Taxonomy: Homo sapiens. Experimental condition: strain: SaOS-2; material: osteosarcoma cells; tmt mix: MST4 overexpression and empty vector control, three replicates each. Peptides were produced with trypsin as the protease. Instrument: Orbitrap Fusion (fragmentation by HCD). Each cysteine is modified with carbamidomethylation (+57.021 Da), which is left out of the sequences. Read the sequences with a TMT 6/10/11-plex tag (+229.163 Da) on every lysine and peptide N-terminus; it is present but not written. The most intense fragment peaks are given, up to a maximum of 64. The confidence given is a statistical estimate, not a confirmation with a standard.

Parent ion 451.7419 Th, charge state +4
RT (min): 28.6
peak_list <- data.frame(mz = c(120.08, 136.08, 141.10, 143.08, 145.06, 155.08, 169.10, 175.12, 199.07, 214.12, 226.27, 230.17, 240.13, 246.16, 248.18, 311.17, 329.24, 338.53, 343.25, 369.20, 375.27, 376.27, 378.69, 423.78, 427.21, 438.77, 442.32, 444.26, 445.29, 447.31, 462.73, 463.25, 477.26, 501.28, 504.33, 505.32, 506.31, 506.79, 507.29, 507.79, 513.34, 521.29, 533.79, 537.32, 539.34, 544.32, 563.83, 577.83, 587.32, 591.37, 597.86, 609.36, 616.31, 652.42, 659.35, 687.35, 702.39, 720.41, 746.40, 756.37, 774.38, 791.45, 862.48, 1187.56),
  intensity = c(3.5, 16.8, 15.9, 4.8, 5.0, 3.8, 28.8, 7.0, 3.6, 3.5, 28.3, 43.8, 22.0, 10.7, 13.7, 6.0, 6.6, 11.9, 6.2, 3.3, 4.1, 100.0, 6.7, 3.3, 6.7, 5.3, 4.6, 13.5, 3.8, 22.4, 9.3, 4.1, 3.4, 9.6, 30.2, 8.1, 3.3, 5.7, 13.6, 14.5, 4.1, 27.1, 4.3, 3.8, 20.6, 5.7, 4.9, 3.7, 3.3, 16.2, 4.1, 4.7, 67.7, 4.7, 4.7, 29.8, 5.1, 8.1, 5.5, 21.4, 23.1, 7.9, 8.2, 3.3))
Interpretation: VN(deam)GDASPAAAESGAK
Certainty: 0.99
PTMs: deamidation on N2
Molecular formula: C70[13C]8H128N18[15N]2O28
Mass error: -1.7 ppm
Bonds covered: 13 of 14
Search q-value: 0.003
Protein: Myristoylated alanine-rich C-kinase substrate (MARCKS, P29966)
Location: 41-55
Species: Homo sapiens
Order not shown by the fragments: P7-A8
Ion assignments: [(141.10, "internal-PA-CO"), (143.08, "internal-AA"), (145.06, "internal-SG"), (169.10, "internal-PA"), (214.12, "internal-AAA"), (230.17, "cleaved tag"), (240.13, "internal-PAA"), (311.17, "internal-PAAA"), (329.24, "b1"), (376.27, "y1"), (444.26, "b2"), (447.31, "y2"), (501.28, "b3"), (504.33, "y3"), (506.79, "y9-H2O++"), (591.37, "y4"), (616.31, "b4"), (659.35, "a5"), (687.35, "b5"), (702.39, "y5-H2O"), (720.41, "y5"), (756.37, "b6-H2O"), (774.38, "b6"), (791.45, "y6"), (862.48, "y7")]